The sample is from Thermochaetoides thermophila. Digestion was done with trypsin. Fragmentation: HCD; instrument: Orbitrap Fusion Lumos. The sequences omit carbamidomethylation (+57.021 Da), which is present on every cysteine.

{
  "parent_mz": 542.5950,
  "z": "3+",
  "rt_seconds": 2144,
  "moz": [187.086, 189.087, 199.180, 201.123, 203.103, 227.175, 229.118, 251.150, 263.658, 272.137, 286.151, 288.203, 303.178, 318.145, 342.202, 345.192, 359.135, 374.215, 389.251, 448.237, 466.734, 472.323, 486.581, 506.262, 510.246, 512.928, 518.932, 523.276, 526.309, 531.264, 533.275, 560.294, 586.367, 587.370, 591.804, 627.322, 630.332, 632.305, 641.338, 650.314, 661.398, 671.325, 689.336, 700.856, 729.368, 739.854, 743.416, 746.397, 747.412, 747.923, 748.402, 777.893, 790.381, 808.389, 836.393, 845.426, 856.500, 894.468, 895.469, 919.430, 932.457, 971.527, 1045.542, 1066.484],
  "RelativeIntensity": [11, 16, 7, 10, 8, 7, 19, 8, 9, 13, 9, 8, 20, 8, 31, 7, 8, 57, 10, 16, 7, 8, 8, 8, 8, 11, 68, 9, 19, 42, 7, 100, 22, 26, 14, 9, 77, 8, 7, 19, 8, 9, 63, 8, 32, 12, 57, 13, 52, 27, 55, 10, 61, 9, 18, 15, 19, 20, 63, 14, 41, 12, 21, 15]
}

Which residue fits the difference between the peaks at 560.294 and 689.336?
The interval measures 129.042 and matches glutamate (E), residue mass 129.043.

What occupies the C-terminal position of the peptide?
That is arginine (R).

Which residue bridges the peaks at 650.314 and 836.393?
Gap 186.079: tryptophan (W), residue mass 186.079.

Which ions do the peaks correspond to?
303.178 y2, 374.215 y3, 560.294 y4, 689.336 y5, 790.381 y6, 506.262 b4, 650.314 b6, 836.393 b7, 1066.484 b9, 286.151 y2-NH3, 272.137 y4-NH3^2, 671.325 y5-H2O, 632.305 b6-H2O, 919.430 b8-H2O

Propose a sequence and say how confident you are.
1. KVYDGSWTEWAQR: secure
Probably co-isolated: APGFAHLSGFDHITR (3+, m/z 542.61): 389.251 y3, 526.309 y4, 641.338 y5, 845.426 y7, 932.457 y8, 1045.542 y9